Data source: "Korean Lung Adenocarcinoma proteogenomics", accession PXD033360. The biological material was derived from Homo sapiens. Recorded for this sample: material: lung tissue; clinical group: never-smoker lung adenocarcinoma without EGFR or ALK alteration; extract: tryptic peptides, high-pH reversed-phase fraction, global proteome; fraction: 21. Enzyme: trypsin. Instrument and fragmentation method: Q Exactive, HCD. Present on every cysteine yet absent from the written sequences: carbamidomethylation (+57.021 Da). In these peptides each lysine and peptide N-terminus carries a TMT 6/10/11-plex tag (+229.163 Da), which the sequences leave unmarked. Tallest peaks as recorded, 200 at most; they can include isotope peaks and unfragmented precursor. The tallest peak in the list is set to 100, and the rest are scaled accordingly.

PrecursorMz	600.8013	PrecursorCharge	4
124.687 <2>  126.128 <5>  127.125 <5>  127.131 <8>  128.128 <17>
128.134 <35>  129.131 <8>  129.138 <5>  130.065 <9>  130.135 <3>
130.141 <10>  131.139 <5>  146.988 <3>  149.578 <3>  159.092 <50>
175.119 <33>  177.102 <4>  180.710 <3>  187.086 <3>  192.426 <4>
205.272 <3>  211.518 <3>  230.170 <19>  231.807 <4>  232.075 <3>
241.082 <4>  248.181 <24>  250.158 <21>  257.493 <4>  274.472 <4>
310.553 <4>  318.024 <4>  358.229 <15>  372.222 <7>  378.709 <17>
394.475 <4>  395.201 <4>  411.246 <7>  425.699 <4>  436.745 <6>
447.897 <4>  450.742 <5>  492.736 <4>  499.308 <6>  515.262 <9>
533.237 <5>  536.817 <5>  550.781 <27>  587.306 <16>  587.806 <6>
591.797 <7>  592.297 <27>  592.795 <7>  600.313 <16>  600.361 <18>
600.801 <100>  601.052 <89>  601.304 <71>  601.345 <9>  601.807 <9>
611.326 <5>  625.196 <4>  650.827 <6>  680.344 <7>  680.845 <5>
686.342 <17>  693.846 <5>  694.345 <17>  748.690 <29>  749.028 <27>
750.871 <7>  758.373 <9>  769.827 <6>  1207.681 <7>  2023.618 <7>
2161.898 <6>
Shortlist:
#1 QQREEEATWQEQEAPRR	99%
Modifications: only the fixed ones | Molecular formula: C97[13C]4H159N32[15N]O35 | Precursor error: -0.8 ppm | Bond coverage: 9 of 16 | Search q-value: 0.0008 | Taxon: Homo sapiens | Order taken from the database: Q2-E5, T8-W9, Q12-E13, A14-R16
Peak identities: {"126.128": "tag reporter", "127.125": "tag reporter", "127.131": "tag reporter", "128.128": "tag reporter", "128.134": "tag reporter", "129.131": "tag reporter", "129.138": "tag reporter", "130.135": "tag reporter", "130.141": "tag reporter", "131.139": "tag reporter", "159.092": "imm W", "175.119": "y1", "230.170": "intact tag", "250.158": "y4++", "358.229": "b1", "378.709": "y6++", "411.246": "y3-NH3", "450.742": "b5++", "499.308": "y4", "515.262": "b6++", "550.781": "b7++", "592.297": "b8-H2O++", "592.795": "b8-H2O++ isotope", "600.801": "precursor++++", "601.052": "precursor++++ isotope", "601.304": "precursor++++ 2nd isotope", "611.326": "y5-NH3", "650.827": "y10++", "686.342": "y11++", "694.345": "b9++", "750.871": "y12++", "758.373": "b10++"}